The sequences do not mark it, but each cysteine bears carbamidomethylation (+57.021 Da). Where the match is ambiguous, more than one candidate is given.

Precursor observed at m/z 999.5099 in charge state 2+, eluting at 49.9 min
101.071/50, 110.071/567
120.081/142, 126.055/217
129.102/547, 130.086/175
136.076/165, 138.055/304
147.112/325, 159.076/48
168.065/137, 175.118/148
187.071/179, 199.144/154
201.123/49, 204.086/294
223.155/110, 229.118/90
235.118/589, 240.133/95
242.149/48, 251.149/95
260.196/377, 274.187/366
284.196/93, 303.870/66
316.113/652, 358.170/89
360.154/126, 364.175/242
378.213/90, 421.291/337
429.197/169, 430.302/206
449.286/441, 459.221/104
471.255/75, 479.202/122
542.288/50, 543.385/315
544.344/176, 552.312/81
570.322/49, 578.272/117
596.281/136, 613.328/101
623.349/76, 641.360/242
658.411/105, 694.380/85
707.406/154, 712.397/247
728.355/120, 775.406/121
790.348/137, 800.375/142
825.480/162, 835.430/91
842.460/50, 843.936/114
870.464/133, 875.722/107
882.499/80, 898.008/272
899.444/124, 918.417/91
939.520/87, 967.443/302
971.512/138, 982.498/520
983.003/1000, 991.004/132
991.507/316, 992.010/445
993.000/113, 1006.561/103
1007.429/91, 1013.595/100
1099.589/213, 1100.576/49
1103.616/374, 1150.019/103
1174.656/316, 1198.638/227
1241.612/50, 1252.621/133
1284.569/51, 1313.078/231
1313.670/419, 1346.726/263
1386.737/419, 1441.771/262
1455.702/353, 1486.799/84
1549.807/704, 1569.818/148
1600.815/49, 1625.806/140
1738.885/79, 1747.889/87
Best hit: DAEIQKDVQTYYGQVLK 99%
Chemical formula: C89H140N22O30
Calculated monoisotopic mass: 1997.0106 Da
Matched intensity: 24%
Cleavages seen: 13 of 16
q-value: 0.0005
From protein: Arsenite methyltransferase (AS3MT, Q9HBK9)
Position in protein: 6-22
Measured neutral mass: 1997.005 Da
Order not fixed by the main ion series: D1-A2, G13-V15
Assigned peaks:
316.11: b3+
129.10: y1-H2O+
1313.67: y11+
260.20: y2+
147.11: y1+
1441.77: y12+
1198.64: y10+
187.07: b2+
544.34: y5+
130.09: y1-NH3+
429.20: b4+
136.08: imm Y
707.41: y6+
1569.82: y13+
800.38: b7+
971.51: y8+
870.46: y7+
991.00: prec-NH3++
899.44: b8+
471.26: internal QKDV
101.07: imm Q
159.08: a2+

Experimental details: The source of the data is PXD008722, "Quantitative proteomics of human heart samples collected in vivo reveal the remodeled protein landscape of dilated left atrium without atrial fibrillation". Species of origin: Homo sapiens. Experimental condition: material: right atrium biopsy; clinical group: mitral valve regurgitation; fraction: 2. Enzyme: trypsin. How were the spectra acquired? On Q Exactive, using HCD.